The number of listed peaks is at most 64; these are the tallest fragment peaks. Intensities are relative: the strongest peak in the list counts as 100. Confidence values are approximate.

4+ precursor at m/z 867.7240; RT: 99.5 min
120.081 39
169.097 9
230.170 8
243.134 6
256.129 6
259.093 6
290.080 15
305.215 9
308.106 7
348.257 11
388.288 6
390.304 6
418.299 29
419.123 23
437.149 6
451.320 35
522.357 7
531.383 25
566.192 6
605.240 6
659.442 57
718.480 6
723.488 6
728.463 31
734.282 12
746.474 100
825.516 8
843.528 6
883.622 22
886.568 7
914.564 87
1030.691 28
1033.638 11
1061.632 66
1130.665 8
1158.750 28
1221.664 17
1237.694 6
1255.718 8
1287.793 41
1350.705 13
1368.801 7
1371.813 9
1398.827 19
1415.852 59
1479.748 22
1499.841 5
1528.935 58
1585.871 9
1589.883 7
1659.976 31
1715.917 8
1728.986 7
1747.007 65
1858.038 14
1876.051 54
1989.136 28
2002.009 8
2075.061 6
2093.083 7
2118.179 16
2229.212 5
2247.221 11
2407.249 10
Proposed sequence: [+304.2071]-ILQSPAFC[+57.0215]EELESMIQEQFK[+304.2071]K[+304.2071]
How sure: 0.99
Modifications: a TMTpro tag on the N-terminus, carbamidomethylation on C8, a TMTpro tag on K20 and a TMTpro tag on K21 | Elemental formula: C137[13C]21H254N30[15N]6O45S2 | Error: +0.2 ppm | Explained intensity: 90% | Cleavages seen: 20 of 20 | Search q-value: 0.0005 | Source protein: Alpha-adducin (Add1, Q63028) | Taxon: Rattus norvegicus | Specificity: one end was not made by the enzyme | Residues the ladder does not order: none
Identified fragments:
120.081: imm F
169.097: internal PA
243.134: internal EL
256.129: internal SPA
259.093: internal EE
290.080: internal C[+57.0215]E
305.215: cleaved tag
308.106: internal FC[+57.0215]
390.304: a(1)
418.299: b(1)
419.123: internal C[+57.0215]EE
437.149: internal FC[+57.0215]E
451.320: y(1)
531.383: b(2)
566.192: internal FC[+57.0215]EE
605.240: internal PAFC[+57.0215]E
659.442: b(3)
718.480: a(4)
728.463: b(4)-H2O
734.282: internal PAFC[+57.0215]EE
746.474: b(4)
825.516: b(5)-H2O
843.528: b(5)
883.622: y(2)
886.568: a(6)
914.564: b(6)
1030.691: y(3)
1033.638: a(7)
1061.632: b(7)
1158.750: y(4)
1221.664: b(8)
1287.793: y(5)
1350.705: b(9)
1398.827: y(6)-NH3
1415.852: y(6)
1479.748: b(10)
1528.935: y(7)
1659.976: y(8)
1728.986: y(9)-H2O
1747.007: y(9)
1858.038: y(10)-H2O
1876.051: y(10)
1989.136: y(11)
2118.179: y(12)
2229.212: y(13)-H2O
2247.221: y(13)
2407.249: y(14)

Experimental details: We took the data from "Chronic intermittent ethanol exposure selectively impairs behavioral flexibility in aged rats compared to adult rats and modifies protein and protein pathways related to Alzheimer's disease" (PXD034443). The sample was obtained from Rattus norvegicus. Experimental condition: material: hippocampus; time: aged (70 weeks old at start); tmt mix: ethanol gavage and water gavage rats; fraction: 10. The sample was digested using trypsin. Analysis was carried out on Q Exactive HF.